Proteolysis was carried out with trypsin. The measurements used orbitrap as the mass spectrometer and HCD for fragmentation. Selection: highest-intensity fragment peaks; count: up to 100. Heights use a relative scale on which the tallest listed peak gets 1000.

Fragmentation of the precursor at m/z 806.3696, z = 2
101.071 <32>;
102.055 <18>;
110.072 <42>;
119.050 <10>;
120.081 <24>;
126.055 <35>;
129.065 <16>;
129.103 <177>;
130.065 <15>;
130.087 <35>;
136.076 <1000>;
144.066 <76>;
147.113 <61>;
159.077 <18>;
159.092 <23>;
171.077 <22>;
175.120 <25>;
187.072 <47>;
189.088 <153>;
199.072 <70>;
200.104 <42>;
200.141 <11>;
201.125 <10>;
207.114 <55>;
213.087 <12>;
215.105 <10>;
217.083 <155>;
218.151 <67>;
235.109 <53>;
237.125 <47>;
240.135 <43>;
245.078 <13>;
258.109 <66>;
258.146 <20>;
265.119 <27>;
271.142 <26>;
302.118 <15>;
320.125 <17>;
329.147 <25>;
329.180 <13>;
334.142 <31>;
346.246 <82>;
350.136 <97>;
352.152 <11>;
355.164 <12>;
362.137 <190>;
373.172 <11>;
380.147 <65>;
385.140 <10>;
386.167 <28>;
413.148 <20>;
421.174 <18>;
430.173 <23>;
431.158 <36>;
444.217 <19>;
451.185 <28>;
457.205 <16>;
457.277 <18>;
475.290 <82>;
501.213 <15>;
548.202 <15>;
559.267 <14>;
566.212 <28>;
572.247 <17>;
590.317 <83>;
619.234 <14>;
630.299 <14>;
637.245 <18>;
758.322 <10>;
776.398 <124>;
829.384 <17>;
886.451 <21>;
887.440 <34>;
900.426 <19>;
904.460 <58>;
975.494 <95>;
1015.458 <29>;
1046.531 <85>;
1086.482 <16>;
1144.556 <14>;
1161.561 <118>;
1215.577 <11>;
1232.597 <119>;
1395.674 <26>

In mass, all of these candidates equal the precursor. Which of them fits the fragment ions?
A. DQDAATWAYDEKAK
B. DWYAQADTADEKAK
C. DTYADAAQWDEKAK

Answer C: DTYADAAQWDEKAK.

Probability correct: 0.99
Interpreted peaks:
136.076 imm(Y)
362.137 b3-H2O
129.103 y1-H2O
217.083 b2
189.088 a2
776.398 y6
1232.597 y11
1161.561 y10
350.136 int. YAD
975.494 y8
1046.531 y9
590.317 y5
346.246 y3
475.290 y4
199.072 b2-H2O
218.151 y2
258.109 int. ADA
380.147 b3
147.113 y1
904.460 y7
207.114 int. YA-CO
235.109 int. YA
237.125 int. TY-CO
187.072 int. AD
240.135 int. EK-H2O
200.104 int. AQ
431.158 int. WDE
130.087 y1-NH3
101.071 imm(Q)
451.185 b4
566.212 b5
386.167 int. DAAQ
265.119 int. TY
271.142 int. AAQ
329.147 int. ADAA
430.173 int. QWD
159.092 imm(W)
886.451 y7-H2O
258.146 int. EK
413.148 int. WDE-H2O
444.217 y7-NH3²⁺
159.077 int. AD-CO
421.174 int. YADA
457.277 y4-H2O
637.245 b6
102.055 imm(E)
501.213 int. AQWD
548.202 b5-H2O
619.234 b6-H2O
245.078 int. DE
355.164 int. DEK-H2O
373.172 int. DEK
1215.577 y11-NH3
352.152 a3
200.141 y2-H2O
201.125 y2-NH3